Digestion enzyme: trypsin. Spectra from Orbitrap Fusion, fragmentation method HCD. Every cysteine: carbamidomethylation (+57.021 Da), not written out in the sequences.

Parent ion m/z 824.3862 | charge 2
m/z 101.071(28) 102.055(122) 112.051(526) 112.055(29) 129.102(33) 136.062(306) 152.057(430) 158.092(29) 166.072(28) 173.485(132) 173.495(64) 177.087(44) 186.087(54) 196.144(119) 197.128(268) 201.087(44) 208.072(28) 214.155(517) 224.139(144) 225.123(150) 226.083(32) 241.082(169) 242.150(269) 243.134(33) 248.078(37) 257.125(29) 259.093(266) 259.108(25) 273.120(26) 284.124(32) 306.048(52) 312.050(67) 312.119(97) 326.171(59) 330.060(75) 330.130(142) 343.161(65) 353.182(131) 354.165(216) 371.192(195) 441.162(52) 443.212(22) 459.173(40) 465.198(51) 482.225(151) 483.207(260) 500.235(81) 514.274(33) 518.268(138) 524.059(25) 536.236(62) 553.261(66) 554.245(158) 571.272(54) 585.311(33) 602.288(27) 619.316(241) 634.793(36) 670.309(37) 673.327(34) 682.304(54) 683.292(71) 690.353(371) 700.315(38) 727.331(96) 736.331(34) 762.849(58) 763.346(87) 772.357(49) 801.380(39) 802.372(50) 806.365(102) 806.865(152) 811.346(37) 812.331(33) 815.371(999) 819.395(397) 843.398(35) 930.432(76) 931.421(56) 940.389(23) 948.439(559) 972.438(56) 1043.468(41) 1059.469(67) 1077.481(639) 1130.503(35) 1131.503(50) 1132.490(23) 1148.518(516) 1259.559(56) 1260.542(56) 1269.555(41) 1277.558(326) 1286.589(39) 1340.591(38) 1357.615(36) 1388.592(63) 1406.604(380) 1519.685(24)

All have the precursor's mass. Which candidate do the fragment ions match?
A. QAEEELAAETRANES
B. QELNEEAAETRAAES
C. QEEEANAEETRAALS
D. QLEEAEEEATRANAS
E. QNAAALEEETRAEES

D
b and y ions with a match: 4 for A, 4 for B, 1 for C, 19 for D and 1 for E.

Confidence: 90%
Assignments:
ion	m/z
y2	177.087
y5	518.268
y6	619.316
y7	690.353
y8	819.395
y9	948.439
y10	1077.481
y11	1148.518
y12	1277.558
y13	1406.604
y14	1519.685
b2	242.150
b3	371.192
b4	500.235
b5	571.272
b6	700.315
b11	1286.589
b12	1357.615
b13²⁺	736.331
y3-H2O	273.120
y6-NH3	602.288
y7-NH3	673.327
y8-H2O	801.380
y8-NH3	802.372
y9-H2O	930.432
y10-H2O	1059.469
y12-H2O	1259.559
y12-NH3	1260.542
y13-H2O	1388.592
b2-H2O	224.139
b2-NH3	225.123
b3-H2O	353.182
b3-NH3	354.165
b4-H2O	482.225
b4-NH3	483.207
b5-H2O	553.261
b5-NH3	554.245
b6-H2O	682.304
b6-NH3	683.292
b7-H2O	811.346
b7-NH3	812.331
b8-H2O	940.389
b11-NH3	1269.555
b11-H2O²⁺	634.793
b12-NH3	1340.591
b12-H2O²⁺	670.309
b13-H2O²⁺	727.331
b14-H2O²⁺	762.849
b14-NH3²⁺	763.346
a1	101.071
a2	214.155
precursor-H2O²⁺	815.371
int. AN-CO	158.092
int. AN	186.087
int. EA	201.087
int. EE-H2O	241.082
int. LE	243.134
int. ANA	257.125
int. EE	259.093
int. EEA-H2O	312.119
int. EEA	330.130
int. LEEA	443.212
int. EEAE	459.173
imm. E	102.055